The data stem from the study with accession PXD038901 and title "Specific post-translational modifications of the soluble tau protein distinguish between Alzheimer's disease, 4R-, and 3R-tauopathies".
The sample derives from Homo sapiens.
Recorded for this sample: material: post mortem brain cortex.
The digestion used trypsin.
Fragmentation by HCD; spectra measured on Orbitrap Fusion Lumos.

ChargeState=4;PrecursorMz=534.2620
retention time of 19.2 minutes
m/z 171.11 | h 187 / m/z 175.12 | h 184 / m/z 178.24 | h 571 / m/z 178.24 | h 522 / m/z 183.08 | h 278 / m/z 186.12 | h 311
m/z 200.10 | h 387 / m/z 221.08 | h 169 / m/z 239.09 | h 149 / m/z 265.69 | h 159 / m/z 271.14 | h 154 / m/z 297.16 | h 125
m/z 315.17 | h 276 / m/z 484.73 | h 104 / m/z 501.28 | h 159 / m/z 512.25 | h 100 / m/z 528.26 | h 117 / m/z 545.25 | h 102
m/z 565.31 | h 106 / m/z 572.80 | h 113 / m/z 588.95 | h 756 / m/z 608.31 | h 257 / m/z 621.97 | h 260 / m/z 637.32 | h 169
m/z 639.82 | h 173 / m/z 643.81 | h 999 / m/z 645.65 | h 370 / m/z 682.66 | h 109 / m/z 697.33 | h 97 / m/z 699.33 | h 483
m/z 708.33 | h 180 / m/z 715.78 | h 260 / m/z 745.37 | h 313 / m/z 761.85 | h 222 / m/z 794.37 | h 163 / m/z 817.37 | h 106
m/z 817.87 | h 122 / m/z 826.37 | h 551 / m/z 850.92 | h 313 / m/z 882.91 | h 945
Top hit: AQAVLEEDHYGM[Oxidation]EDVKKR (prob. 99%)
Modified residues: oxidation on M12
Calculated mass: 2133.0161 Da
Precursor error: +1.3 ppm
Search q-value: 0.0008
Species: Homo sapiens
Order not shown by the fragments: A1-Q2, H9-D14, V15-K17
Ion assignments: 175.12 -> y1; 265.69 -> y4^2; 639.82 -> y10^2; 697.33 -> y11^2; 761.85 -> y12^2; 826.37 -> y13^2; 882.91 -> y14^2; 588.95 -> y14^3; 621.97 -> y15^3; 645.65 -> y16^3; 200.10 -> b2; 271.14 -> b3; 794.37 -> y13-CH4SO^2; 817.37 -> y13-H2O^2; 850.92 -> y14-CH4SO^2; 183.08 -> b2-NH3; 171.11 -> internal AV; 817.87 -> y13-H2O^2 iso1